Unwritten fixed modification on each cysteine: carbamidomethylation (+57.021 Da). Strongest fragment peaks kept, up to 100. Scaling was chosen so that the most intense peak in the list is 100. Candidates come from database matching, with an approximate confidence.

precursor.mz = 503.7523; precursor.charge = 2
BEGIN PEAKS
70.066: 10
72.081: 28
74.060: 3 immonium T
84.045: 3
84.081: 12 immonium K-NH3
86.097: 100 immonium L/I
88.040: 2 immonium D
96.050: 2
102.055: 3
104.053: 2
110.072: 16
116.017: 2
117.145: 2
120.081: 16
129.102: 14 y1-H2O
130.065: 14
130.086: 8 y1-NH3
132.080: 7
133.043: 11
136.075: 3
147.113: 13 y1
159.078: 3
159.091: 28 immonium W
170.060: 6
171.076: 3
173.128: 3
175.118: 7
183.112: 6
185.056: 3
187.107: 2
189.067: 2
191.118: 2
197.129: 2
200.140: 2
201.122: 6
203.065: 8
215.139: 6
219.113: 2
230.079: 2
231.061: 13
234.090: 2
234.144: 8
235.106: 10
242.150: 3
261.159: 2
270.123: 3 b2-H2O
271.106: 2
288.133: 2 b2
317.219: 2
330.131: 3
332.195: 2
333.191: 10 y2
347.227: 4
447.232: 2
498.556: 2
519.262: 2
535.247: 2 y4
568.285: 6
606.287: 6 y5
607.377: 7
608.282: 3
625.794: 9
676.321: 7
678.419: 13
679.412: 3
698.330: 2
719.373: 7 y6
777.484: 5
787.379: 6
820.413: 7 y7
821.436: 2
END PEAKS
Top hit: WTIASDWK (prob. 99%)
Mods: none; Molecular formula: C48H67N11O13; Share of listed intensity explained: 42%; Backbone bonds with an ion: 6 of 7; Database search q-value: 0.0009; Protein match: Calreticulin-like protein (THAPSDRAFT_34810, B8C4G1); Measured neutral mass: 1005.490 Da; Stretches of unproven order: S5-D6

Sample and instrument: The sample was digested using trypsin. Instrument = Q Exactive.